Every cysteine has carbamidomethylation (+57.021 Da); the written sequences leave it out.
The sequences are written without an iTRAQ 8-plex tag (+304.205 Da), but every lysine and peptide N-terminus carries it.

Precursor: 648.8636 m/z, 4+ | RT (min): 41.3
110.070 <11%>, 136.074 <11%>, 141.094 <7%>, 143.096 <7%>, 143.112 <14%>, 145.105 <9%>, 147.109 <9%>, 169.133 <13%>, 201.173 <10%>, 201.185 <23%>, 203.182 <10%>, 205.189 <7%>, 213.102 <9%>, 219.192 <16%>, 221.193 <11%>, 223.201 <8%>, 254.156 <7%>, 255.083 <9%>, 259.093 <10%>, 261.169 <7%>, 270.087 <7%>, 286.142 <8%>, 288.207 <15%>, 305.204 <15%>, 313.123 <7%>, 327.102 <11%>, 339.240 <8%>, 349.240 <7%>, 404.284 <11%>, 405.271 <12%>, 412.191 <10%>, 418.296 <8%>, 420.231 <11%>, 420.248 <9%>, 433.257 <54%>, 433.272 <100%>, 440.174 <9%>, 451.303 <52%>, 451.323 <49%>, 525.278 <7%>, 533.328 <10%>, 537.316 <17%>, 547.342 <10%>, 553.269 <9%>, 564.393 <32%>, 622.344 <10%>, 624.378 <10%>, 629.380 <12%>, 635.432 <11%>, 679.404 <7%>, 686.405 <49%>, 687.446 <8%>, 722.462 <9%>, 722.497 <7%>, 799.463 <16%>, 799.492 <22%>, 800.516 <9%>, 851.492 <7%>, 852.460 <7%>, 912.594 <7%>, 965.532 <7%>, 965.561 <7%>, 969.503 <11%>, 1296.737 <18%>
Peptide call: QPVGIIGNNGILFNESALK
Est. probability: 99%
Other candidates: -
Intensity explained: 36%; Cleavages seen: 11 of 18; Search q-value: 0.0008; Protein's organism: Arachis hypogaea; Observed mass: 2591.425 Da; Residues the ladder does not order: P2-V3, G7-F13
Assignments:
451.323: y1
564.393: y2
635.432: y3
722.462: y4
851.492: y5
965.561: y6
433.272: b1
629.380: b3
686.405: b4
799.492: b5
912.594: b6
405.271: a1
1296.737: precursor++

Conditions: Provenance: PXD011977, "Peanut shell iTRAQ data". This one is from Arachis hypogaea. Sample conditions: run type: fraction series; material: shell; extract: high-pH reversed-phase peptide fraction; itraq channels: mixed treatment conditions. Proteolysis: trypsin. The mass spectrometer used for acquisition was TripleTOF 5600.